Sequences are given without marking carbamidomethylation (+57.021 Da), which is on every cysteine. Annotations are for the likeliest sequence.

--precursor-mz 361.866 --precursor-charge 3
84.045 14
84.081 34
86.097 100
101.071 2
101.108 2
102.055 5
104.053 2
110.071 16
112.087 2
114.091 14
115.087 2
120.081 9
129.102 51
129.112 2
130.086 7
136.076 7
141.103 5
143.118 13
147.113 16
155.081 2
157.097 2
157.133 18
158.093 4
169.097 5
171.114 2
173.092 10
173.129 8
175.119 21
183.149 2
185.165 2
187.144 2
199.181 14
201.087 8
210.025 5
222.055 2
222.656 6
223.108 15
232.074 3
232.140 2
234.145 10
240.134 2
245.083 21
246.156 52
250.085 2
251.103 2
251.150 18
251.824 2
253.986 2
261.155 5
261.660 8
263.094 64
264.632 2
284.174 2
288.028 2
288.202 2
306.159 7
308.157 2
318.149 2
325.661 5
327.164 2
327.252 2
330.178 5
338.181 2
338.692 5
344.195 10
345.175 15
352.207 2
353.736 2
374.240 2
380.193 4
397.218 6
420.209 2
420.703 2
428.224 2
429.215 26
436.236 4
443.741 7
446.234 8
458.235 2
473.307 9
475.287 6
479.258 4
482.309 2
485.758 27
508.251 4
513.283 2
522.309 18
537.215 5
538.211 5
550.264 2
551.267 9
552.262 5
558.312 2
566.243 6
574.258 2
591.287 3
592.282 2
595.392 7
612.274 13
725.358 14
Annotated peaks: 147.113 = y1; 234.145 = y2; 475.287 = y4; 251.150 = b2; 380.193 = b3; 508.251 = b4; 129.102 = y1-H2O; 130.086 = y1-NH3; 344.195 = y3-H2O; 345.175 = y3-NH3; 173.092 = y3-NH3^2; 591.287 = b5-H2O; 84.045 = E-H2O immonium; 84.081 = K-NH3 immonium; 86.097 = L/I immonium; 101.071 = Q immonium; 101.108 = K immonium; 102.055 = E immonium; 110.071 = H immonium
Best hit: HLEQTIQSK (confidence 0.75); or LLNREPDAR (confidence 0.15)
More than one sequence is compatible with the scan.
Measured neutral mass: 1082.576 Da

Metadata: Sample organism: Pseudomonas aeruginosa PAO1. Experimental condition: strain: PAO1; material: cell lysate; medium: iron-starvation medium. Digested with trypsin. Analysis was carried out on Q Exactive.